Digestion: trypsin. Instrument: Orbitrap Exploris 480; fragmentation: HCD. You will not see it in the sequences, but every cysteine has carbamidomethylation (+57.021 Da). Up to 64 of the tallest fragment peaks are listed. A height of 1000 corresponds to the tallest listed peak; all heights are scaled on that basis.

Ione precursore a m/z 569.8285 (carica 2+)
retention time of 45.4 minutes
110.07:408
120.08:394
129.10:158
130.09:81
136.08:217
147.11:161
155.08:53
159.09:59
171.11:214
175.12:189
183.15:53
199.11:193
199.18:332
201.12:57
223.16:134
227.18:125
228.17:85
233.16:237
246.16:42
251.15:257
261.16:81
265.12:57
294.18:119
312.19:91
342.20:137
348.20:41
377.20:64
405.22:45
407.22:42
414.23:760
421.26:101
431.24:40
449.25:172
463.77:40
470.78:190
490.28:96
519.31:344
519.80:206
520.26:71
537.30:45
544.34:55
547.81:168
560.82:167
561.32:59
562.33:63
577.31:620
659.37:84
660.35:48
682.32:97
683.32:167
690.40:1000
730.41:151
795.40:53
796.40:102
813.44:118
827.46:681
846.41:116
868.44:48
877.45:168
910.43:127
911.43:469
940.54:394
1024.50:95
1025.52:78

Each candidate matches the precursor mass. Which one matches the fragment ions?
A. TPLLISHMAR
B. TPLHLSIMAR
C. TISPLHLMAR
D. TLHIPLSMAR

It's B: TPLHLSIMAR. Looking at matched b and y ions, we get 10 for A, 14 for B, 5 for C and 6 for D.

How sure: 90%
What each peak is: imm H (110.07); a2 (171.11); y1 (175.12); b2 (199.11); int. LS (201.12); int. LH-CO (223.16); y2 (246.16); int. LH (251.15); b3-H2O (294.18); b3 (312.19); int. PLH (348.20); y3 (377.20); y7-H2O^2 (405.22); y7^2 (414.23); a4 (421.26); b4-H2O (431.24); b4 (449.25); y8^2 (470.78); y4 (490.28); parent-H2O^2 (560.82); parent-NH3^2 (561.32); b5 (562.33); y5 (577.31); y6 (690.40); y7 (827.46); y8 (940.54)
Another precursor seems to contribute: LLDLYASGER/2 at m/z 568.80, with b2 (227.18); b3 (342.20); y6 (682.32); y7 (795.40); y8 (910.43)